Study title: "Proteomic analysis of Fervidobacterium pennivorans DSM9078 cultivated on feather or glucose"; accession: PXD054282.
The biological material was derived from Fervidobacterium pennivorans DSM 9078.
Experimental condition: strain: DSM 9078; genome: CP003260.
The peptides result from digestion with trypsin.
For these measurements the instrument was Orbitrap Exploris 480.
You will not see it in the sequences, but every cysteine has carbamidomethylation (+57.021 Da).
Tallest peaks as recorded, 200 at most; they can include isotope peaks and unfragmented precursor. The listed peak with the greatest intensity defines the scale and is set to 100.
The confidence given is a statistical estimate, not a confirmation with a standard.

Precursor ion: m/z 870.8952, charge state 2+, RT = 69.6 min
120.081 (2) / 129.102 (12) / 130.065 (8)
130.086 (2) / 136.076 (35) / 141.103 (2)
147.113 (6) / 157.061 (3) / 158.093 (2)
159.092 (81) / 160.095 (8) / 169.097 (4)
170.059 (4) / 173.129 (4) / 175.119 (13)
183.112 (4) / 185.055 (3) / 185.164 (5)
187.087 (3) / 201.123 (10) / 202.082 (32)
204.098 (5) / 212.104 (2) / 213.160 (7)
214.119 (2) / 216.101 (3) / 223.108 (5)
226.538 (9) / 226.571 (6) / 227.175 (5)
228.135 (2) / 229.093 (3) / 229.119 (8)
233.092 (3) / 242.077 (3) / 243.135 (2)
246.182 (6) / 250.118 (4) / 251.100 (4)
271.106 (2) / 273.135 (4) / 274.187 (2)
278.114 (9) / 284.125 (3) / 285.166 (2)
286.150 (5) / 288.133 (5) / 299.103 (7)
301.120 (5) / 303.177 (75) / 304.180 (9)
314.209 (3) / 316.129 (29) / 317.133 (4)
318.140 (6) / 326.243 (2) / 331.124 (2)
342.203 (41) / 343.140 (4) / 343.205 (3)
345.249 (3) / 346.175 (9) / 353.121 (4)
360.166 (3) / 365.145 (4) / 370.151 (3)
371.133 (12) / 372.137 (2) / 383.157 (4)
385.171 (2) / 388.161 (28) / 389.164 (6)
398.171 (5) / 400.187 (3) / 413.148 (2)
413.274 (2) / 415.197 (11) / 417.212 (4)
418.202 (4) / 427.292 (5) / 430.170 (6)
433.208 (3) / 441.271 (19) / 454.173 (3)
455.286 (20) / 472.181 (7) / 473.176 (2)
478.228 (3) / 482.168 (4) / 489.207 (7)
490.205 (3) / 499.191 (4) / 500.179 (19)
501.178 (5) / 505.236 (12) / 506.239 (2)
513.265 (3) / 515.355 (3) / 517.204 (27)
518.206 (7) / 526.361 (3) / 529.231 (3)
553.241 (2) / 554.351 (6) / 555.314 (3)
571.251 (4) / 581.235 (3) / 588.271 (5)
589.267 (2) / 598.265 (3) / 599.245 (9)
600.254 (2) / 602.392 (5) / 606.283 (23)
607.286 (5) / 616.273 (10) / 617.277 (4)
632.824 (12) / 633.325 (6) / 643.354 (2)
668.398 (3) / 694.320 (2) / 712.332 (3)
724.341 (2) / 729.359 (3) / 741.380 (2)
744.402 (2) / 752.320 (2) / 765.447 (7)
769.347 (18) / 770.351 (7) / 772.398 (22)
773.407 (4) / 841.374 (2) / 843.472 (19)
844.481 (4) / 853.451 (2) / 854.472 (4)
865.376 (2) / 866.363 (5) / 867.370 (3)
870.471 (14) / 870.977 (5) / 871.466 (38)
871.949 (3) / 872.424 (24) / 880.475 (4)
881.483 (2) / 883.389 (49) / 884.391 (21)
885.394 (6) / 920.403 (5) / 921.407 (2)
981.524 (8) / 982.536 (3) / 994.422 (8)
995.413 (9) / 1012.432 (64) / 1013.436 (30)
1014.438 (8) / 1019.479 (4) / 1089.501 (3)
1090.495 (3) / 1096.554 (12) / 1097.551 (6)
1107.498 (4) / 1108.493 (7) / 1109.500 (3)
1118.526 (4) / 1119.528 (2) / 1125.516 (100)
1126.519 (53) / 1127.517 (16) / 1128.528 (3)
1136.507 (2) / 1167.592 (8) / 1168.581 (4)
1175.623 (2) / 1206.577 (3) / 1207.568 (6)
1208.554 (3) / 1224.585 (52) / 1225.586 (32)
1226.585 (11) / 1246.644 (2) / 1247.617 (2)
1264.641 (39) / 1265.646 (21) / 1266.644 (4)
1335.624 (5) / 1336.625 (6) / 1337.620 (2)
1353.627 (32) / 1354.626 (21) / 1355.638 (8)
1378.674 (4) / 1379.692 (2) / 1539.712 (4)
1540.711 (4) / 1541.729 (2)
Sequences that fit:
1. SNWEVLENYTSDQR (99%)
PTMs: none
Formula: C74H109N21O28
Calculated mass: 1739.7751 Da
Backbone bonds with an ion: 12 of 13
From protein: SagB-type dehydrogenase domain protein (Ferpe_1310, H9UCZ4)
Species: Fervidobacterium pennivorans
Marked peaks:
* 1125.516 = y9
* 159.092 = imm(W)
* 303.177 = y2
* 1012.432 = y8
* 1126.519 = y9 M+1
* 1224.585 = y10
* 883.389 = y7
* 342.203 = internal-EVL
* 136.076 = imm(Y)
* 1225.586 = y10 M+1
* 202.082 = b2
* 1353.627 = y11
* 1013.436 = y8 M+1
* 316.129 = internal-WE
* 388.161 = b3
* 517.204 = b4
* 606.283 = y5
* 884.391 = y7 M+1
* 1354.626 = y11 M+1
* 500.179 = b4-17
* 769.347 = y6
* 1127.517 = y9 M+2
* 175.119 = y1
* 505.236 = y4
* 371.133 = b3-17
* 1226.585 = y10 M+2
* 415.197 = internal-WEV
* 201.123 = internal-EV-28
* 616.273 = b5
* 304.180 = y2 M+1
* 278.114 = internal-NY
* 599.245 = b5-17
* 995.413 = y8-17
* 229.119 = internal-EV
* 1014.438 = y8 M+2
* 1355.638 = y11 M+2
* 160.095 = imm(W) M+1
* 994.422 = y8-18
* 518.206 = b4 M+1
* 1108.493 = y9-17
* 770.351 = y6 M+1
* 213.160 = internal-VL
* 489.207 = a4
* 1336.625 = y11-18 M+1
* 1207.568 = y10-17
* 885.394 = y7 M+2
* 430.170 = internal-NWE
* 389.164 = b3 M+1
* 1335.624 = y11-18
* 866.363 = y7-17
* 607.286 = y5 M+1
* 288.133 = internal-WE-28
* 286.150 = y2-17
* 501.178 = b4-17 M+1
* 185.164 = internal-VL-28
* 588.271 = y5-18
* 1539.712 = y12
* 418.202 = y3
* 617.277 = b5 M+1
* 1540.711 = y12 M+1
* 499.191 = b4-18
* 250.118 = internal-NY-28
* 1107.498 = y9-18
* 317.133 = internal-WE M+1
* 598.265 = b5-18
* 1109.500 = y9-17 M+1
* 370.151 = b3-18
* 1206.577 = y10-18
* 712.332 = b6-17
* 360.166 = a3
* 185.055 = b2-17
* 729.359 = b6
* 867.370 = y7-17 M+1
* 343.205 = internal-EVL M+1
* 1128.528 = y9 M+3
* 600.254 = b5-17 M+1
* 285.166 = y2-18
* 158.093 = y1-17
* 506.239 = y4 M+1
* 1337.620 = y11-18 M+2
* 752.320 = y6-17
* 372.137 = b3-17 M+1
* 841.374 = b7-17
* 243.135 = internal-LE
* 865.376 = y7-18
* 331.124 = internal-SDQ